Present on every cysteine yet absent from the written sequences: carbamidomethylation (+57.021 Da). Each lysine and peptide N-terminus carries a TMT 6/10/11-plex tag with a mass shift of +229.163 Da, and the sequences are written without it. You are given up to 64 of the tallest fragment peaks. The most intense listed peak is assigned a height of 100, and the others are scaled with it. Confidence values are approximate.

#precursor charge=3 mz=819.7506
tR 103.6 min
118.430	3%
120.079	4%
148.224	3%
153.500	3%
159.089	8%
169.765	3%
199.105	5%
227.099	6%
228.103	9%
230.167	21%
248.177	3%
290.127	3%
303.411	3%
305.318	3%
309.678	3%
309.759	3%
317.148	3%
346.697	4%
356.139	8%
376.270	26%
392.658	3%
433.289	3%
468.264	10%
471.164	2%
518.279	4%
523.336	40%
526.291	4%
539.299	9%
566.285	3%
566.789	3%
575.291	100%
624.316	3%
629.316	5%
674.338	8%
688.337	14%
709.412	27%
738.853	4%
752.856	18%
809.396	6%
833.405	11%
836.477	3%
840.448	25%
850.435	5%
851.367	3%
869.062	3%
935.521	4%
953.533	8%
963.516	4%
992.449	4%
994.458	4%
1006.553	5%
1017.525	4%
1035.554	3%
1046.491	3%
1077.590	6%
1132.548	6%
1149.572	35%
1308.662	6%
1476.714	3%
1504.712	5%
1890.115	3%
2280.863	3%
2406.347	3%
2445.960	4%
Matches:
  MREFGIADPEEIMWFK (99%)
Chemical formula: C108[13C]8H175N23[15N]2O29S2
Calculated mass: 2456.2638 Da
Mass error: -13.8 ppm
Backbone bonds with an ion: 9 of 15
Neutral mass: 2456.230 Da
Marked peaks: 575.291 is b8++; 523.336 is y2; 1149.572 is b8; 709.412 is y3; 376.270 is y1; 840.448 is y4; 230.167 is whole tag; 752.856 is b11++; 688.337 is b10++; 833.405 is b5-NH3; 356.139 is internal-PEE; 953.533 is y5; 159.089 is immonium W; 1132.548 is b8-NH3; 227.099 is internal-PE; 1308.662 is y8; 809.396 is b12++; 1504.712 is b11; 199.105 is internal-PE-CO; 850.435 is b5; 629.316 is b3-NH3; 120.079 is immonium F; 935.521 is a6; 346.697 is y3-NH3++; 963.516 is b6; 1017.525 is b7-NH3; 566.789 is b8-H2O++ M+1; 1476.714 is y10-H2O; 566.285 is b8-H2O++; 471.164 is internal-DPEE

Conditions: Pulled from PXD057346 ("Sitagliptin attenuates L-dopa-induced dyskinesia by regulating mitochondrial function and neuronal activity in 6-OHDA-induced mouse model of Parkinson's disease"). The sample derives from Mus musculus. Conditions of this sample: run type: fraction series; material: striatum; mixed conditions: vehicle + L-dopa and sitagliptin + L-dopa; fraction: fraction 11. The proteins underwent trypsin digestion. Fragment spectra were generated by HCD and measured on Orbitrap Exploris 240.